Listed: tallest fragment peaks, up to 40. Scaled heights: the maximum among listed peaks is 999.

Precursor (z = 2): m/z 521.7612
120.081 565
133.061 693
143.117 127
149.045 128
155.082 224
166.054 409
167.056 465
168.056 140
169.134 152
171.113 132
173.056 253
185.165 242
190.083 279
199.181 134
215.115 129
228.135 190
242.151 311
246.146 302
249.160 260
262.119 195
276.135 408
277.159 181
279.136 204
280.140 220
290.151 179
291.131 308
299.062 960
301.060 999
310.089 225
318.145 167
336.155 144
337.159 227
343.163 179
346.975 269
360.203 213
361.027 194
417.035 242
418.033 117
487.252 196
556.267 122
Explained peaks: 133.061 -> y1 +N, 190.083 -> y2 +G, 291.131 -> y3 +T, 487.252 -> y5 +PV, 171.113 -> b2 +VA, 343.163 -> b4 +DG, 173.056 -> y2-17, 143.117 -> a2
Sequence: VADGVNPVTGN
Confidence in the match: near certain
Mods: none; Precursor error: -1.2 ppm; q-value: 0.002; Species: Marchantia polymorpha; Peptide ends: one end was not made by the enzyme; Order not fixed by the main ion series: V1-A2, D3-G4, V5-N6, P7-V8

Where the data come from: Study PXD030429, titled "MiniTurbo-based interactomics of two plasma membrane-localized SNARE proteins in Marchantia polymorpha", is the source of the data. The specimen is from Marchantia polymorpha. Enzyme used for proteolysis: trypsin. Data were collected with HCD fragmentation on Q Exactive.